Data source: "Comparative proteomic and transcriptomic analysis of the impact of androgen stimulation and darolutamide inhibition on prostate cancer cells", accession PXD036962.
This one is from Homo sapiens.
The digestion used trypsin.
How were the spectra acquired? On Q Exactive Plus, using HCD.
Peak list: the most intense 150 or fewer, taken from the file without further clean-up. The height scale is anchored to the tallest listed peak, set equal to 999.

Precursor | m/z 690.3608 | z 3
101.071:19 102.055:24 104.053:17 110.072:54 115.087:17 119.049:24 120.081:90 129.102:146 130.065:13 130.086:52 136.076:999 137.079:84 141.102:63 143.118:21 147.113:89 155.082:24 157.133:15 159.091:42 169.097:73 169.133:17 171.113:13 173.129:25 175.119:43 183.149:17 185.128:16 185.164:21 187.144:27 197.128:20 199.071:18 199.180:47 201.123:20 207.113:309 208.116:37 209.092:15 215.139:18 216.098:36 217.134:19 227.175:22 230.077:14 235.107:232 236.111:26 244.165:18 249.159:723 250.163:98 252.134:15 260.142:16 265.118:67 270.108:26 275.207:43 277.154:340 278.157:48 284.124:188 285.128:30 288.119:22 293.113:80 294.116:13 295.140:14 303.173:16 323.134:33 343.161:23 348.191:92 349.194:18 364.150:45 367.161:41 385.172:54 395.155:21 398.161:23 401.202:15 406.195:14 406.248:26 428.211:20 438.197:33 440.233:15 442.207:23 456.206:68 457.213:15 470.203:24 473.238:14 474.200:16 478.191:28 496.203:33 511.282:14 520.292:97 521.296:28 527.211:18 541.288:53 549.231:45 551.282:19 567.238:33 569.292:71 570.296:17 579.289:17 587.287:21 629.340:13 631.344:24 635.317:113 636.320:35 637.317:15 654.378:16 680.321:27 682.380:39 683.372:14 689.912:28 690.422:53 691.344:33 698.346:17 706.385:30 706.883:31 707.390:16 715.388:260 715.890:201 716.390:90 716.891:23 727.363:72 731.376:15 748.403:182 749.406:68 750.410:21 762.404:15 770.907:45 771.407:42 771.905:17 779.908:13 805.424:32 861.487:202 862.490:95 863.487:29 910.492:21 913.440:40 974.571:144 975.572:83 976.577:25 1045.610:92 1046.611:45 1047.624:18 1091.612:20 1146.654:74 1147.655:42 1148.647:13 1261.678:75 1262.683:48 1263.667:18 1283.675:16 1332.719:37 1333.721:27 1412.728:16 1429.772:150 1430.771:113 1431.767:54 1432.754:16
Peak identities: [(147.113, "y1 +K"), (275.207, "y2 +K"), (406.248, "y3 +M"), (520.292, "y4 +N"), (635.317, "y5 +D"), (748.403, "y6 +L"), (861.487, "y7 +L"), (974.571, "y8 +L"), (1045.610, "y9 +A"), (1146.654, "y10 +T"), (1261.678, "y11 +D"), (631.344, "y11 2+"), (1332.719, "y12 +A"), (1429.772, "y13 +P"), (715.388, "y13 2+"), (779.908, "y14 2+ +E"), (277.154, "b2 +LY"), (348.191, "b3 +A"), (129.102, "y1-H2O"), (130.086, "y1-NH3"), (252.134, "y4-NH3 2+"), (731.376, "y6-NH3"), (706.385, "y13-H2O 2+"), (770.907, "y14-H2O 2+"), (249.159, "a2"), (141.102, "internal-PA-CO"), (157.133, "internal-AL-CO"), (169.097, "internal-PA"), (185.128, "internal-AL"), (199.180, "internal-LL-CO"), (207.113, "internal-YA-CO"), (227.175, "internal-LL"), (230.077, "internal-DN"), (235.107, "internal-YA"), (260.142, "internal-MK"), (265.118, "internal-YE-CO"), (270.108, "internal-ADT-H2O"), (284.124, "internal-PAD"), (288.119, "internal-ADT"), (293.113, "internal-YE"), (343.161, "internal-LDN"), (364.150, "internal-AYE"), (385.172, "internal-PADT"), (401.202, "internal-DTAL"), (456.206, "internal-PADTA"), (474.200, "internal-LDNM"), (527.211, "internal-YAYE"), (569.292, "internal-PADTAL"), (102.055, "E immonium"), (104.053, "M immonium"), (136.076, "Y immonium"), (137.079, "Y immonium M+1"), (208.116, "internal-YA-CO M+1"), (236.111, "internal-YA M+1"), (250.163, "a2 M+1"), (278.157, "b2 M+1"), (285.128, "internal-PAD M+1"), (294.116, "internal-YE M+1"), (349.194, "b3 M+1"), (457.213, "internal-PADTA M+1"), (521.296, "y4 M+1"), (570.296, "internal-PADTAL M+1"), (636.320, "y5 M+1"), (706.883, "y13-H2O 2+ M+1"), (707.390, "y13-H2O 2+ M+2"), (715.890, "y13 2+ M+1"), (716.390, "y13 2+ M+2"), (716.891, "y13 2+ M+3"), (749.406, "y6 M+1"), (750.410, "y6 M+2"), (771.407, "y14-H2O 2+ M+1"), (771.905, "y14-H2O 2+ M+2"), (862.490, "y7 M+1"), (863.487, "y7 M+2"), (975.572, "y8 M+1"), (976.577, "y8 M+2"), (1046.611, "y9 M+1"), (1147.655, "y10 M+1"), (1262.683, "y11 M+1"), (1333.721, "y12 M+1"), (1430.771, "y13 M+1"), (1431.767, "y13 M+2")]
Top hit: LYAYEPADTALLLDNMKK
Assignment confidence: 0.99
Next best: none
Modifications: none
Backbone bonds with an ion: 16 of 17
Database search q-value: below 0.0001
Protein: Anterior gradient protein 2 homolog (AGR2, O95994)
Position in protein: 149-166
Taxon: Homo sapiens
Observed mass: 2068.061 Da